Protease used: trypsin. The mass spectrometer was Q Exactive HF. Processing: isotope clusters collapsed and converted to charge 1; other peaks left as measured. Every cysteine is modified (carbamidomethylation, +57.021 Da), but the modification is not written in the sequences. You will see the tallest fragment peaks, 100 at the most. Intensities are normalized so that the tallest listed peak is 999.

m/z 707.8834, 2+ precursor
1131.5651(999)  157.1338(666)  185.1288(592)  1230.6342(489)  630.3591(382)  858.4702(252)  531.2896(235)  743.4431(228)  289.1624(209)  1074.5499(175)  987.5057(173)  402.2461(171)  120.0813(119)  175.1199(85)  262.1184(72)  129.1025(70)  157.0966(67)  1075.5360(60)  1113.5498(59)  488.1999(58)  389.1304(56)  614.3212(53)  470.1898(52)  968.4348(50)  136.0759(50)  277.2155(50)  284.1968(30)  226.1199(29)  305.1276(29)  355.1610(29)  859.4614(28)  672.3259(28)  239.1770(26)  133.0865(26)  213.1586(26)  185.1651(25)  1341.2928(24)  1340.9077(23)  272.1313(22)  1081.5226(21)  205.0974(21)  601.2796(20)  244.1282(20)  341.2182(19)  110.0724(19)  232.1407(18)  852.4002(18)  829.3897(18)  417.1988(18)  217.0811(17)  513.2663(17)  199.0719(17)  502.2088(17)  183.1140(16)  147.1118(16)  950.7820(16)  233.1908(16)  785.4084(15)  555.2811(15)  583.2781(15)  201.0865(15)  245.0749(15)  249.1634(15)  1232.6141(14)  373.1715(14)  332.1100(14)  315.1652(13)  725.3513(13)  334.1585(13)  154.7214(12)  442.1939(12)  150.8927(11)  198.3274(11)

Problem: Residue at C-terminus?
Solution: Arginine (R).

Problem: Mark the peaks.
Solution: y1 +R 175.1199, y2 +G 232.1407, y3 +G 289.1624, y4 +I 402.2461, y5 +E 531.2896, y6 +V 630.3591, y7 +I 743.4431, y8 +D 858.4702, y9 +E 987.5057, y10 +S 1074.5499, y11 +G 1131.5651, y12 +V 1230.6342, b2 +AI 185.1288, b3 +V 284.1968, b4 +G 341.2182, b7 +SED 672.3259, b8 +I 785.4084, y11-H2O 1113.5498, a2 157.1338, int. VG-CO 129.1025, int. VG 157.0966, int. IV-CO 185.1651, int. SE-H2O 199.0719, int. IV 213.1586, int. SE 217.0811, int. VGS-H2O 226.1199, int. VGS 244.1282, int. ED 245.0749, int. SED 332.1100, int. VGSE 373.1715, int. GSED 389.1304

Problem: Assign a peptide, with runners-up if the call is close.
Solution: AIVGSEDIVEIGGR, almost certain

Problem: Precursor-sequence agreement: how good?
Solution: That is an error of +4.2 ppm, since the calculated m/z is 707.8805.

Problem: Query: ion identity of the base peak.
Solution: m/z: 1131.5651 | Ion: y11 | Description: the last 11 residues (GSEDIVEIGGR), charge 1+

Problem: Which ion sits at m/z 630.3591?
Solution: mz=630.3591; ion=y6; description=the last 6 residues (VEIGGR), charge 1+